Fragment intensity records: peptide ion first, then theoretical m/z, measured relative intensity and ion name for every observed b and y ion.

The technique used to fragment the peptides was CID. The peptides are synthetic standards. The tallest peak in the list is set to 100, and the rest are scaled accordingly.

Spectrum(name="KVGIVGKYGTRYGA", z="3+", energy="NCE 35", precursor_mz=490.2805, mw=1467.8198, peaks=[
    (228.171,2,"b2"),
    (285.192,1,"b3"),
    (394.190,13,"y7 2+"),
    (398.276,3,"b4"),
    (423.266,4,"b8 2+"),
    (451.777,2,"b9 2+"),
    (458.238,3,"y8 2+"),
    (466.241,7,"y4"),
    (497.345,3,"b5"),
    (536.283,15,"y10 2+"),
    (554.366,3,"b6"),
    (567.289,4,"y5"),
    (580.351,1,"b11 2+"),
    (592.825,2,"y11 2+"),
    (621.336,58,"y12 2+"),
    (624.310,22,"y6"),
    (661.883,5,"b12 2+"),
    (670.870,100,"y13 2+"),
    (682.461,10,"b7"),
    (690.393,4,"b13 2+"),
    (787.373,18,"y7"),
    (972.490,2,"y9")
])

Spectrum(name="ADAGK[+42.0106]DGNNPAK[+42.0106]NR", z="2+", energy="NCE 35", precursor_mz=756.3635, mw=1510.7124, peaks=[
    (289.162,20,"y2"),
    (315.130,1,"b4"),
    (459.267,25,"y3"),
    (485.235,18,"b5"),
    (530.305,5,"y4"),
    (599.302,9,"y10 2+"),
    (600.262,22,"b6"),
    (627.357,100,"y5"),
    (627.813,31,"y11 2+"),
    (657.284,3,"b7"),
    (663.331,22,"y12 2+"),
    (720.845,3,"y13 2+"),
    (741.400,26,"y6"),
    (771.327,7,"b8"),
    (855.443,10,"y7"),
    (885.370,35,"b9"),
    (912.465,40,"y8"),
    (982.422,2,"b10"),
    (1027.492,62,"y9"),
    (1053.460,11,"b11"),
    (1197.597,2,"y10"),
    (1223.565,21,"b12"),
    (1254.619,1,"y11"),
    (1337.608,6,"b13")
])

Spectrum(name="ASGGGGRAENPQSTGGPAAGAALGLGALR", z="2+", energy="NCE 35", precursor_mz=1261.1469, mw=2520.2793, peaks=[
    (416.262,3,"y4"),
    (529.346,5,"y5"),
    (543.263,16,"b7"),
    (586.367,24,"y6"),
    (614.300,10,"b8"),
    (626.362,1,"y15 2+"),
    (635.792,2,"b14 2+"),
    (664.303,3,"b15 2+"),
    (676.886,1,"y16 2+"),
    (692.814,2,"b16 2+"),
    (699.451,14,"y7"),
    (741.340,2,"b17 2+"),
    (743.343,71,"b9"),
    (770.488,13,"y8"),
    (776.859,3,"b18 2+"),
    (812.377,5,"b19 2+"),
    (832.958,3,"y19 2+"),
    (840.888,13,"b20 2+"),
    (841.525,15,"y9"),
    (857.386,59,"b10"),
    (876.406,4,"b21 2+"),
    (889.979,2,"y20 2+"),
    (898.547,30,"y10"),
    (911.925,2,"b22 2+"),
    (954.439,5,"b11"),
    (968.467,3,"b23 2+"),
    (969.584,23,"y11"),
    (990.019,2,"y22 2+"),
    (996.978,2,"b24 2+"),
    (1040.621,7,"y12"),
    (1053.520,2,"b25 2+"),
    (1068.069,3,"y23 2+"),
    (1082.497,21,"b12"),
    (1096.580,12,"y24 2+"),
    (1117.549,4,"b27 2+"),
    (1125.091,8,"y25 2+"),
    (1137.674,32,"y13"),
    (1153.602,7,"y26 2+"),
    (1169.529,13,"b13"),
    (1174.091,7,"b28 2+"),
    (1182.112,35,"y27 2+"),
    (1194.695,32,"y14"),
    (1225.628,8,"y28 2+"),
    (1251.717,56,"y15"),
    (1270.577,3,"b14"),
    (1327.599,15,"b15"),
    (1352.765,35,"y16"),
    (1384.620,20,"b16"),
    (1439.797,35,"y17"),
    (1481.673,3,"b17"),
    (1552.710,13,"b18"),
    (1567.855,6,"y18"),
    (1623.747,20,"b19"),
    (1664.908,100,"y19"),
    (1680.768,6,"b20"),
    (1751.806,9,"b21"),
    (1778.951,70,"y20"),
    (1822.843,11,"b22"),
    (1907.993,15,"y21"),
    (1935.927,11,"b23"),
    (1979.031,18,"y22"),
    (1992.948,4,"b24")
])

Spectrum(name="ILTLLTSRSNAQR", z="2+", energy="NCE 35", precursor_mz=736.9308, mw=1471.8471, peaks=[
    (227.175,13,"b2"),
    (303.178,8,"y2"),
    (328.223,44,"b3"),
    (366.199,4,"y6 2+"),
    (374.215,13,"y3"),
    (409.715,10,"y7 2+"),
    (441.307,25,"b4"),
    (449.790,2,"b8 2+"),
    (460.239,35,"y8 2+"),
    (488.258,25,"y4"),
    (516.781,12,"y9 2+"),
    (550.327,6,"b10 2+"),
    (554.391,10,"b5"),
    (573.323,25,"y10 2+"),
    (575.290,88,"y5"),
    (585.846,12,"b11 2+"),
    (623.847,42,"y11 2+"),
    (649.875,12,"b12 2+"),
    (655.439,17,"b6"),
    (680.389,29,"y12 2+"),
    (742.471,2,"b7"),
    (818.423,8,"y7"),
    (898.572,38,"b8"),
    (919.470,17,"y8"),
    (985.604,12,"b9"),
    (1032.554,8,"y9"),
    (1099.647,21,"b10"),
    (1145.639,4,"y10"),
    (1170.684,31,"b11"),
    (1246.686,6,"y11"),
    (1298.743,100,"b12")
])

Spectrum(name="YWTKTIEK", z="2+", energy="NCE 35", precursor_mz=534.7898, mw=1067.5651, peaks=[
    (276.155,4,"y2"),
    (290.150,2,"b4 2+"),
    (340.674,2,"b5 2+"),
    (350.150,28,"b2"),
    (360.219,2,"y6 2+"),
    (389.239,3,"y3"),
    (451.198,6,"b3"),
    (453.258,24,"y7 2+"),
    (461.737,4,"b7 2+"),
    (490.287,17,"y4"),
    (579.293,4,"b4"),
    (618.382,12,"y5"),
    (680.340,3,"b5"),
    (719.430,100,"y6"),
    (793.424,8,"b6"),
    (905.509,9,"y7"),
    (922.467,14,"b7")
])

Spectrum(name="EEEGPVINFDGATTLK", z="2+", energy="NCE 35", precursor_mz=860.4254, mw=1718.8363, peaks=[
    (361.245,2,"y3"),
    (462.292,4,"y4"),
    (590.351,10,"y6"),
    (638.351,13,"y12 2+"),
    (641.278,6,"b6"),
    (666.862,12,"y13 2+"),
    (705.378,11,"y7"),
    (731.383,22,"y14 2+"),
    (754.362,16,"b7"),
    (852.446,16,"y8"),
    (966.489,100,"y9"),
    (1015.473,2,"b9"),
    (1079.573,56,"y10"),
    (1130.500,3,"b10"),
    (1178.642,2,"y11"),
    (1258.559,2,"b12"),
    (1275.694,15,"y12"),
    (1332.716,12,"y13"),
    (1359.606,2,"b13"),
    (1461.758,2,"y14"),
    (1573.738,2,"b15")
])